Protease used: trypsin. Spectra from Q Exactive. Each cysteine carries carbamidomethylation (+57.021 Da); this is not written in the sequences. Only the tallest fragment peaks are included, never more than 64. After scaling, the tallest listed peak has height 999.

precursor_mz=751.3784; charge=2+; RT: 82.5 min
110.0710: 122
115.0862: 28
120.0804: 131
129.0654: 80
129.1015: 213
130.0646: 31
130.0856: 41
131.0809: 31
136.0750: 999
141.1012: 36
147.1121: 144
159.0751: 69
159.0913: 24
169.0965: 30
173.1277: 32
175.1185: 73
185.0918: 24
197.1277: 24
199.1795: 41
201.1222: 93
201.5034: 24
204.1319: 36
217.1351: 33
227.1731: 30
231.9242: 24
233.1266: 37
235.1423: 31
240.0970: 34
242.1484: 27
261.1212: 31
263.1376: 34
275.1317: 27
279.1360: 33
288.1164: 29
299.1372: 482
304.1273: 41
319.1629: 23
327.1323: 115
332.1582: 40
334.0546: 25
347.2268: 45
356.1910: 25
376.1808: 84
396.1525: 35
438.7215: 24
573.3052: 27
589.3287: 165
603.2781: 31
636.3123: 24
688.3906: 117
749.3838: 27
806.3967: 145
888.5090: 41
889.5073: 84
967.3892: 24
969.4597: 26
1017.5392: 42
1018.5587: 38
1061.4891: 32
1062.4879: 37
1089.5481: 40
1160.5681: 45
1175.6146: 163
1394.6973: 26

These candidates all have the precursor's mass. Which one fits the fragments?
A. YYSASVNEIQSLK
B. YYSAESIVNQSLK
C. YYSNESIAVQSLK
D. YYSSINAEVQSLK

Choose B, YYSAESIVNQSLK.

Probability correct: 99%
What each peak is: 147.1121 y_1; 347.2268 y_3; 589.3287 y_5; 688.3906 y_6; 888.5090 y_8; 1017.5392 y_9; 1175.6146 y_11; 327.1323 b_2; 129.1015 y_1-18; 130.0856 y_1-17; 396.1525 b_3-18; 299.1372 a_2; 131.0809 SA-28 internal; 159.0751 SA internal; 173.1277 SI-28 internal; 201.1222 SI internal; 288.1164 SAE internal; 136.0750 imm. Y